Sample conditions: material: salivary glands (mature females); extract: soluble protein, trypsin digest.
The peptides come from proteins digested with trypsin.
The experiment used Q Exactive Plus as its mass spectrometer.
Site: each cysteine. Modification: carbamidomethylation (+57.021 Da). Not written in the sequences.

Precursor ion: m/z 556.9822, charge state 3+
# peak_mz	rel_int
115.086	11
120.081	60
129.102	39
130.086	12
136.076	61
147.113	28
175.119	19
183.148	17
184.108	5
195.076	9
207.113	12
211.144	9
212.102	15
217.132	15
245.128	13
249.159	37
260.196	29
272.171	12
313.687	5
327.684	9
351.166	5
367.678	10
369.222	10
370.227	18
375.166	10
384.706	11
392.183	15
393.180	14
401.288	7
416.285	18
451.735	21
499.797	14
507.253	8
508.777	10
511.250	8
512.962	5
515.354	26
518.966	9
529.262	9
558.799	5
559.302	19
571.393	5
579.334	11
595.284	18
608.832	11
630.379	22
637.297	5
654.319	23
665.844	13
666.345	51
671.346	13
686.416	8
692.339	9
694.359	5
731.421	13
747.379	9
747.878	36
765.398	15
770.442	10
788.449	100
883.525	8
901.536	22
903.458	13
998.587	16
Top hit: NPSKPFPLGTDVGVLK, probability 99%
Elemental formula: C77H125N19O22
Calculated monoisotopic mass: 1667.9247 Da
Bonds covered: 11 of 15
Residues whose order the peaks leave open: S3-F6, G13-V14
Labelled peaks: imm. F at 120.08; y1-H2O at 129.10; y1-NH3 at 130.09; y1 at 147.11; PL-CO internal at 183.15; a2 at 184.11; b2-NH3 at 195.08; PL internal at 211.14; b2 at 212.10; PF-CO internal at 217.13; PF internal at 245.13; y2 at 260.20; b7++ at 384.71; y4 at 416.29; y10++ at 499.80; b5-NH3 at 507.25; y5 at 515.35; y15+++ at 518.97; y6 at 630.38; b6-NH3 at 654.32; b6 at 671.35; y7 at 731.42; y8-H2O at 770.44; y8 at 788.45; y9-H2O at 883.53; y9 at 901.54; y10 at 998.59